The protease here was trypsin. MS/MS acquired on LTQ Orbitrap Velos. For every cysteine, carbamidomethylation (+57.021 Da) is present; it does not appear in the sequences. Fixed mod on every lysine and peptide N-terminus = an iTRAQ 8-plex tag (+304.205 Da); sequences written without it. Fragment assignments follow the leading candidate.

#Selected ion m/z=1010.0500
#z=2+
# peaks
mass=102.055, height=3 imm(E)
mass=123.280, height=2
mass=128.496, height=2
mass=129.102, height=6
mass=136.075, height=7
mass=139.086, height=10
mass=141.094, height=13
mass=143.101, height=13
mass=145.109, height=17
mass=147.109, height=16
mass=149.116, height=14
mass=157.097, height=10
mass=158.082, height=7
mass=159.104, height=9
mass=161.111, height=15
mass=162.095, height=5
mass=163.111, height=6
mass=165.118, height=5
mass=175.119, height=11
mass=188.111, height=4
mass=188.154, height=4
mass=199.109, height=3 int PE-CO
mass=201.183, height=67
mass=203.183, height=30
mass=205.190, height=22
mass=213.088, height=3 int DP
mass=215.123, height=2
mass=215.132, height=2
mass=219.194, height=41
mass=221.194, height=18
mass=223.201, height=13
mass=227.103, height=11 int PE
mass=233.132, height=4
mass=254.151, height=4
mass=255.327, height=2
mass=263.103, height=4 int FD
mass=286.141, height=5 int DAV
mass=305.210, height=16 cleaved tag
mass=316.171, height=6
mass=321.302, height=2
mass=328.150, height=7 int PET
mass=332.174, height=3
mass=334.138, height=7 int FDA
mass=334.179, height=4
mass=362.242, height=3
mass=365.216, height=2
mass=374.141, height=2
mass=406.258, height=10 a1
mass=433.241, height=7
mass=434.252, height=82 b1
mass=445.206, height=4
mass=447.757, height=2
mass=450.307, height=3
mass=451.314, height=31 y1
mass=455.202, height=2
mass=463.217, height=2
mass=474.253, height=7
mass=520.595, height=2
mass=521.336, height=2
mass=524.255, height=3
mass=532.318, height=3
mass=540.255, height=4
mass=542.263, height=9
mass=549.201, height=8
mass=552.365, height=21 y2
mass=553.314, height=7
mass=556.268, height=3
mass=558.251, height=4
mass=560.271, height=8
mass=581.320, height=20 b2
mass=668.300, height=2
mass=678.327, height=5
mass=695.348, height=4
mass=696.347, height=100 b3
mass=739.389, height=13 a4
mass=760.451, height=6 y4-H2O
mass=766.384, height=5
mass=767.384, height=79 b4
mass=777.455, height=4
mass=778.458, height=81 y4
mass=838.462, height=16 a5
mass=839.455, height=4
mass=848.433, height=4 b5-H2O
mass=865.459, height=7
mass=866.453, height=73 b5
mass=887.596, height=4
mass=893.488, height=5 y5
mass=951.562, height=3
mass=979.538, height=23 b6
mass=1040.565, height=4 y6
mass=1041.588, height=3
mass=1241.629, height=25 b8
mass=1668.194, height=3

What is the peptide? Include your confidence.
1) EFDAVIFDPETK (confidence 0.99)

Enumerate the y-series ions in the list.
y1, y2, y4, y5 and y6.

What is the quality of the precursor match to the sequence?
m/z (calc) = 1010.0484; error = +1.6 ppm.

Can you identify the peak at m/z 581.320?
The annotation at m/z 581.320 is b2, which stands for the first 2 residues (EF), charge 1+.